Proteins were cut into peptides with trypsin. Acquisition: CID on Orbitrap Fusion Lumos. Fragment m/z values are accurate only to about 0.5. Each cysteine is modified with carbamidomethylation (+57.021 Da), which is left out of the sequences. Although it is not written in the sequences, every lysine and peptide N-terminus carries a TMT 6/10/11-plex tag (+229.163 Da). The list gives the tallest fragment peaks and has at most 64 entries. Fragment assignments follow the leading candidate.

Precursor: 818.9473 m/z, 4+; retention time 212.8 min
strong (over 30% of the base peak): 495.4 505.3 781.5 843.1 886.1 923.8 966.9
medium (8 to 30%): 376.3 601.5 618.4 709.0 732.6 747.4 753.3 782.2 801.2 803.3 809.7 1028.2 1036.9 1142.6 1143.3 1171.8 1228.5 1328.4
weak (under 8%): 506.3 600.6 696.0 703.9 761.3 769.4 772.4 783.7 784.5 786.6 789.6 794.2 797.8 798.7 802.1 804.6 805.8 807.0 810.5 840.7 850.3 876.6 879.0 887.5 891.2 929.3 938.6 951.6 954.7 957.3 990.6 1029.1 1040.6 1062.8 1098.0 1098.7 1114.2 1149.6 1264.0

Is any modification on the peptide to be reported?
No, nothing to report.

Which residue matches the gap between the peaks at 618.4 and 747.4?
The gap is 129.0, which matches glutamate (E), residue mass 129.0.

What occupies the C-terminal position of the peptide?
Lysine (K).

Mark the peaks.
y1 +K	376.3
y2 +E	505.3
y3 +I	618.4
y4 +E	747.4
y8	1149.6
y16^2	1036.9
y18^2 +PD	1142.6
b4^2	495.4
b12^2	954.7
b14^2 +TD	1062.8
b14^3	709.0
b15^2 +A	1098.0
b15^3	732.6
b16^2 +F	1171.8
b16^3	781.5
b17^2 +L	1228.5
b18^3 +A	843.1
b19^2 +E	1328.4
b19^3	886.1
b21^3 +IE	966.9
b6^2 or y3-17	601.5
b20^3 or y14^2	923.8
y2+i	506.3

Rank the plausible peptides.
KTWDPDQPPRDLTDAFLAEIEK
Conf.: near certain, 99%

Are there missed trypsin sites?
Missed sites: 2, after K1 and R10.